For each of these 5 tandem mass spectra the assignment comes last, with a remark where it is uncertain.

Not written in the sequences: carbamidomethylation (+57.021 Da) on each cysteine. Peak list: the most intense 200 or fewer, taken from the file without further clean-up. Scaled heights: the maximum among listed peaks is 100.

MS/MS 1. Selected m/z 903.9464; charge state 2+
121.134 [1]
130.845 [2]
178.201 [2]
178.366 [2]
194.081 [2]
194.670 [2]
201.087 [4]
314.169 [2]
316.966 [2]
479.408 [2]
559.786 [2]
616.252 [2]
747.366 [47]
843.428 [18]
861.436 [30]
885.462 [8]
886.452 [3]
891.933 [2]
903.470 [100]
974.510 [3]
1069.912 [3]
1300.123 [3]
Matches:
#1 AEIYNNQIPSSSEVQK | fairly confident
Ion assignments:
y8 861.436
y9 974.510
y13++ 747.366
b2 201.087
b3 314.169
y8-H2O 843.428

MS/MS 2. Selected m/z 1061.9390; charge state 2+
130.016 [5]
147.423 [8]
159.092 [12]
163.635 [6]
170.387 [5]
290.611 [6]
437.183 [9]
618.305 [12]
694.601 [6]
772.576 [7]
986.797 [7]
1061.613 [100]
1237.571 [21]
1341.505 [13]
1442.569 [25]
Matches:
#1 SYWMLTSDSDMSDVENSR | tentative
Ion assignments:
y12 1341.505
y13 1442.569
b3 437.183
immonium W 159.092

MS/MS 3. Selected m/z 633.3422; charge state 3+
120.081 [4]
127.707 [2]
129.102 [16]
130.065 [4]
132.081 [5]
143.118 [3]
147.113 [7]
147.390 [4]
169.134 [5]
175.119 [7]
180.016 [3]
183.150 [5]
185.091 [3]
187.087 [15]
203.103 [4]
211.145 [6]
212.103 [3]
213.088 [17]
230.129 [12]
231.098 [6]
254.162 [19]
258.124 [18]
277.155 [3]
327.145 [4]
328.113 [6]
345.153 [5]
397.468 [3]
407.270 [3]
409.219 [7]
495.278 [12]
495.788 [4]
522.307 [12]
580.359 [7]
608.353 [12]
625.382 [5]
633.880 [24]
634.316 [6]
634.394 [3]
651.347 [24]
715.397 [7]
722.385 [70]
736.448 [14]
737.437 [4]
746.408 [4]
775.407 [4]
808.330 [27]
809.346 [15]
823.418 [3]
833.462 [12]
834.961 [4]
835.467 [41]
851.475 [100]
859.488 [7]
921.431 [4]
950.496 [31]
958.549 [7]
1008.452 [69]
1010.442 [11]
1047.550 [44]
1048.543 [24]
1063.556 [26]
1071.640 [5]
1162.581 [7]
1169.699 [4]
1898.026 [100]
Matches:
#1 PRPGSLKDPDIAELFSR | confident
Ion assignments:
y1 175.119
y3 409.219
y4 522.307
y5 651.347
y6 722.385
y7 835.467
y8 950.496
y9 1047.550
y10 1162.581
b2 254.162
b6 608.353
b7 736.448
b8 851.475
b10 1063.556
b8-H2O 833.462
a6 580.359
parent 1898.026
int DP-CO 185.091
int DP 213.088
int DPD 328.113
immonium F 120.081

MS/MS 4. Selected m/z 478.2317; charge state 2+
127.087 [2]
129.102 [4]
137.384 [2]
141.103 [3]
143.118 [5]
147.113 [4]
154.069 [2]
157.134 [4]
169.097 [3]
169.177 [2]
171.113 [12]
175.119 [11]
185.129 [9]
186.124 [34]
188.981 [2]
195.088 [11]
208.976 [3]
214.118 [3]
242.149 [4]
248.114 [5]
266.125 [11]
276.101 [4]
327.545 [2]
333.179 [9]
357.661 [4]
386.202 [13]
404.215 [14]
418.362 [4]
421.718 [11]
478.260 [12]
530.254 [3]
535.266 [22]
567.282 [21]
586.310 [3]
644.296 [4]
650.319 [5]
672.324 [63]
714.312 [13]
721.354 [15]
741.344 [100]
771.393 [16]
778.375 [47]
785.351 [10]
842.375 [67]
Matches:
#1 LGAM[+15.9949]YAGEK | confident
Ion assignments:
y1 147.113
y3 333.179
y4 404.215
y5 567.282
y6 714.312
y6++ 357.661
y7 785.351
y8 842.375
b2 171.113
b3 242.149
y1-H2O 129.102
y4-H2O 386.202
y6-CH4SO 650.319
y7-CH4SO 721.354
y8-CH4SO 778.375
a2 143.118
int GAM[+15.9949] 276.101

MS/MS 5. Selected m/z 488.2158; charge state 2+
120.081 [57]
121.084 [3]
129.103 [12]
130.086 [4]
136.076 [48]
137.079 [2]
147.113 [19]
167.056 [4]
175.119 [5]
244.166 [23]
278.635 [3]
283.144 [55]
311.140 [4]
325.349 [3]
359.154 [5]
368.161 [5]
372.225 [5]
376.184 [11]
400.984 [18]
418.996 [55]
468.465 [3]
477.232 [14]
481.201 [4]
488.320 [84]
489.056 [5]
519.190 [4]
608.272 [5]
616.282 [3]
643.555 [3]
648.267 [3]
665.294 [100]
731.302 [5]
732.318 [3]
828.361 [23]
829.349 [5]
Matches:
#1 FYGMTNDK | confident
Ion assignments:
y1 147.113
y3 376.184
y4 477.232
y5 608.272
y6 665.294
y7 828.361
b2 311.140
b3 368.161
y1-H2O 129.103
y1-NH3 130.086
y3-NH3 359.154
y6-NH3 648.267
a2 283.144
immonium F 120.081
immonium Y 136.076
immonium F isotope 121.084
immonium Y isotope 137.079

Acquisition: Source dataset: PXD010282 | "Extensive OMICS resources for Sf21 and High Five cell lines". Species listed for the study: Spodoptera frugiperda and Trichoplusia ni. Digest: trypsin. Charge deconvolution was applied to those fragments whose charge was readable.